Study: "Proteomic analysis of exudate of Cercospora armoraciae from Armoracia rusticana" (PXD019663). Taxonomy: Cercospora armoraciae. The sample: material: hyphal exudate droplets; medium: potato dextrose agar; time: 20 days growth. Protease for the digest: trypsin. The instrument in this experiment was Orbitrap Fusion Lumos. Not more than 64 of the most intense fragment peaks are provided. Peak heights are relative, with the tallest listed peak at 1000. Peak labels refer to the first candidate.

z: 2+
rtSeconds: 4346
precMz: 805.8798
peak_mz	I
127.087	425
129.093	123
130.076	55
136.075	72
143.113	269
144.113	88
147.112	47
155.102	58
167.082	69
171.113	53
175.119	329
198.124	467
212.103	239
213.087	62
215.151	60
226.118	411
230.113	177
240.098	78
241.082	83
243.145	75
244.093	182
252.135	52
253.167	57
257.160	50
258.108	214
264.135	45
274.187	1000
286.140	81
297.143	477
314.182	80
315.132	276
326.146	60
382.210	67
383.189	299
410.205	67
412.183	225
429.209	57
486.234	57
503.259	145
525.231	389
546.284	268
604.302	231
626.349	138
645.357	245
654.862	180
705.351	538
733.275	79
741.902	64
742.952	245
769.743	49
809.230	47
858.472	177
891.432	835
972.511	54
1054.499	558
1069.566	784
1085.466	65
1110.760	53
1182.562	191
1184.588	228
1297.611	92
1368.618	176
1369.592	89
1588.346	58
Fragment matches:
y1 +R 175.119
y2 +V 274.187
y4 +ND 503.259
y5 +T 604.302
y6 +T 705.351
y7 +W 891.432
y8 +Y 1054.499
y9 +Q 1182.562
y11 +AD 1368.618
b2 +[+43.0058]-KA 243.145
b3 +A 314.182
b4 +D 429.209
y2-NH3 257.160
y4-NH3 486.234
b2-NH3 226.118
b4-NH3 412.183
a1 144.113
a2 215.151
int. DQ 244.093
int. AAD 258.108
int. ADQ 315.132
imm(Y) 136.075
Interpretation: [+43.0058]-KAADQYWTTNDVR
Conf.: moderate, 80%
Other contenders: K[+43.0058]AADQYWTTNDVR [very weak, 5%]; none of these [very weak, 15%]
The doubt is over which residue is modified.
Observed mass: 1609.745 Da